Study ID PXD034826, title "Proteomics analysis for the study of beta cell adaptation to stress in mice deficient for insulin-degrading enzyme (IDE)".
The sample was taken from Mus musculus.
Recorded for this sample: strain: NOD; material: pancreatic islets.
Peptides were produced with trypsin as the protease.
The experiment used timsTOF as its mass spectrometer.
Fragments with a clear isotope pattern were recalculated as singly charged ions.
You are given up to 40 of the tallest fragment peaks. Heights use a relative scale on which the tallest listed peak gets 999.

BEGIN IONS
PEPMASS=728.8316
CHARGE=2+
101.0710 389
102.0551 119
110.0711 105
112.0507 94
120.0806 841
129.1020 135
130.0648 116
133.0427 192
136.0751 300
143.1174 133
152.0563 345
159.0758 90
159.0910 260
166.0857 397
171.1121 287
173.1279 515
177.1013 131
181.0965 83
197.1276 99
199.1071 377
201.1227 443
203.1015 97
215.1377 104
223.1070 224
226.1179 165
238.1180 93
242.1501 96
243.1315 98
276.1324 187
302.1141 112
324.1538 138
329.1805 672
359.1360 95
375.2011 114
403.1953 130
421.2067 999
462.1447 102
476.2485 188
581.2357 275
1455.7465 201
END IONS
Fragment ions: 166.0857 [y1 +F]; 223.1070 [y2 +G]; 324.1538 [y3 +T]; 421.2067 [y4 +P]; 581.2357 [y5 +C(cam)]; 201.1227 [b2 +SI]; 329.1805 [b3 +Q]; 476.2485 [b4 +F]; 403.1953 [y4-18]; 173.1279 [a2]; 159.0758 [internal TG]; 171.1121 [internal PT-28]; 181.0965 [internal PT-18]; 199.1071 [internal PT]; 242.1501 [internal IQ]; 276.1324 [internal QF]; 302.1141 [internal DW]; 359.1360 [internal C(cam)PT]; 375.2011 [internal QFV]; 462.1447 [internal DWC(cam)]; 101.0710 [imm Q]; 120.0806 [imm F]; 133.0427 [imm C(cam)]; 159.0910 [imm W]
Best hit: SIQFVDWC(cam)PTGF
P(correct): 99%
Lower-ranked matches: none found
Modifications: carbamidomethylation on C8 | Molecular formula: C68H93N15O19S | Monoisotopic mass: 1455.6493 Da | Share of listed intensity explained: 76% | Neutral mass: 1455.649 Da | Cleavage: one end was not made by the enzyme | Residues the ladder does not order: S1-I2, V5-W7